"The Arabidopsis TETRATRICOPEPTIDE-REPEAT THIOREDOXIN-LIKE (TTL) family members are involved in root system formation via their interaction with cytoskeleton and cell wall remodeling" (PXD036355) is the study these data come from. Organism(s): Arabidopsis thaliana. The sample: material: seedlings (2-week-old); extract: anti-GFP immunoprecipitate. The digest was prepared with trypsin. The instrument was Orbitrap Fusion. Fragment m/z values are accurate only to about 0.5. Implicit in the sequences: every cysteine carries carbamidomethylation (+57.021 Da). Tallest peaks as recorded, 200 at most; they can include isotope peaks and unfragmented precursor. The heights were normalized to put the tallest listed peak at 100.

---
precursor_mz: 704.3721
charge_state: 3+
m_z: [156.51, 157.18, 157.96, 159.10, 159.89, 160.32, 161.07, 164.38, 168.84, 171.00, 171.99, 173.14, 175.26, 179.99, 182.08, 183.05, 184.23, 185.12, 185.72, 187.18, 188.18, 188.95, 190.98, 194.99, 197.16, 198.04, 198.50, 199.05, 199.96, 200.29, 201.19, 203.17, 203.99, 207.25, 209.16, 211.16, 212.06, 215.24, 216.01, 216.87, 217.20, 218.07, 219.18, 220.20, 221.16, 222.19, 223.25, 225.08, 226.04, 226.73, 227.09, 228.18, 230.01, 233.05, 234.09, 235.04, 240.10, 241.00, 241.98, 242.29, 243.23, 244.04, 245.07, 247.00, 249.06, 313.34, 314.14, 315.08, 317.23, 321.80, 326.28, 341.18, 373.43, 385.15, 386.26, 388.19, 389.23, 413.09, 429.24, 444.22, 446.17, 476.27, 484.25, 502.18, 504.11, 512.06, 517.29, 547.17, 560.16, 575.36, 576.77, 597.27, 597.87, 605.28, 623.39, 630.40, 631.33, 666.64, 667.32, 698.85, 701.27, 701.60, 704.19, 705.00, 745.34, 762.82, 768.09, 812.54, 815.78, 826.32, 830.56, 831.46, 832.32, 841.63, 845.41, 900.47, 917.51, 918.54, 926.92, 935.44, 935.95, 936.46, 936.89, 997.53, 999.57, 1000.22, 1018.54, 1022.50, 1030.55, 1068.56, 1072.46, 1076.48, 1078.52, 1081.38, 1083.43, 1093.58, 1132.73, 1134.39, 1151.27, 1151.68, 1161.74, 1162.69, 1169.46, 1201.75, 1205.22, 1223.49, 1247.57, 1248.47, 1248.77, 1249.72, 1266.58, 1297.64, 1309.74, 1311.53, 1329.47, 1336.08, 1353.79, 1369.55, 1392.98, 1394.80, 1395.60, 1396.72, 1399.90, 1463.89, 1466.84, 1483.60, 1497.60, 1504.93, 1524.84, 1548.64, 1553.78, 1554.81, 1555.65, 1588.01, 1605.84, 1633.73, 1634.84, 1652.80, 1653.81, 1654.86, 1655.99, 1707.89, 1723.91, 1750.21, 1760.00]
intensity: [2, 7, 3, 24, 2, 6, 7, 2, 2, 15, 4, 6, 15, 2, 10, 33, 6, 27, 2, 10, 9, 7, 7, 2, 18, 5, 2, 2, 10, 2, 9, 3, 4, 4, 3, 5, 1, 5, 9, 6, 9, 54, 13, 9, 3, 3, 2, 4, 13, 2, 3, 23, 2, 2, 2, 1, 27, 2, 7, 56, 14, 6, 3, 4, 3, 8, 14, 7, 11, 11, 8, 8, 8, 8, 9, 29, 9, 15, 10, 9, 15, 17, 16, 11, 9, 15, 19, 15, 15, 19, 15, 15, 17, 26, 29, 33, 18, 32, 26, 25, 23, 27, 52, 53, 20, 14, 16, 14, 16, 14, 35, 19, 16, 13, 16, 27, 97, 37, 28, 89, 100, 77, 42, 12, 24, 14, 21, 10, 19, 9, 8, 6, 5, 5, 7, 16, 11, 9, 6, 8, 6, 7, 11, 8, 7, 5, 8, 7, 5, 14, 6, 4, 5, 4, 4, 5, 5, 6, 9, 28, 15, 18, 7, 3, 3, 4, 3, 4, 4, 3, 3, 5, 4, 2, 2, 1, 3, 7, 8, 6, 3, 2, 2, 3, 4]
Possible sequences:
- LKAFEKFDNTSEALEAVAK [confident, 99%]
Formula: C95H151N23O31
Error: -0.1 ppm
Backbone bonds with an ion: 16 of 18
Protein's organism: Arabidopsis thaliana
Precursor neutral mass: 2110.094 Da
Labelled peaks: 218.07 y_2 | 242.29 b_2 | 313.34 b_3 | 317.23 y_3 | 388.19 y_4 | 389.23 y_4 isotope | 517.29 y_5 | 597.87 b_10^2+ | 630.40 y_6 | 666.64 y_18^3+ | 701.60 y_7 | 812.54 y_8-H2O | 826.32 y_15^2+ | 830.56 y_8 | 831.46 y_8 isotope | 917.51 y_9 | 918.54 y_9 isotope | 935.95 y_17^2+ | 999.57 y_18^2+ | 1018.54 y_10 | 1093.58 b_9 | 1132.73 y_11 | 1247.57 y_12 | 1248.47 y_12 isotope | 1394.80 y_13 | 1395.60 y_13 isotope | 1723.91 b_15